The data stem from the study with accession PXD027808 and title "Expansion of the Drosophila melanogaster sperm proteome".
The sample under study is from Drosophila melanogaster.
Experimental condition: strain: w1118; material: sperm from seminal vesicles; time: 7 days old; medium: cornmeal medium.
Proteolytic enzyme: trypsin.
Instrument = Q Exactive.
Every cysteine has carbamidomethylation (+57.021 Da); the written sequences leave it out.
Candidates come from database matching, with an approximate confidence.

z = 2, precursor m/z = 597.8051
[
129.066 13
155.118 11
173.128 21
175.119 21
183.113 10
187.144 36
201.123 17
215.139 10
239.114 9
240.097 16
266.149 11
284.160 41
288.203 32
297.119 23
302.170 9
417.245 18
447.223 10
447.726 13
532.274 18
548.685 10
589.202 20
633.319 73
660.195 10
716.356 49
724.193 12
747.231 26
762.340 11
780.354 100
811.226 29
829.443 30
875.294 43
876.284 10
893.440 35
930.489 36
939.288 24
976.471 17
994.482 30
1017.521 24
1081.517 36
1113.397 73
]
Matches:
1) ISTLM[Oxidation]TDELR (0.99)
Molecular formula: C49H87N13O19S
Explained intensity: 66%
Bonds covered: 9 of 9
Organism: Drosophila melanogaster
Order taken from the database: none
Annotated peaks:
780.354  y6
633.319  y5
716.356  y6-CH4SO
284.160  b3-H2O
930.489  y8-CH4SO
1081.517  y9
187.144  int TL-CO
893.440  y7
288.203  y2
829.443  y7-CH4SO
994.482  y8
1017.521  y9-CH4SO
173.128  a2
175.119  y1
417.245  y3
532.274  y4
976.471  y8-H2O
201.123  b2
762.340  y6-H2O
215.139  int TL
447.223  y7^2
183.113  b2-H2O
302.170  b3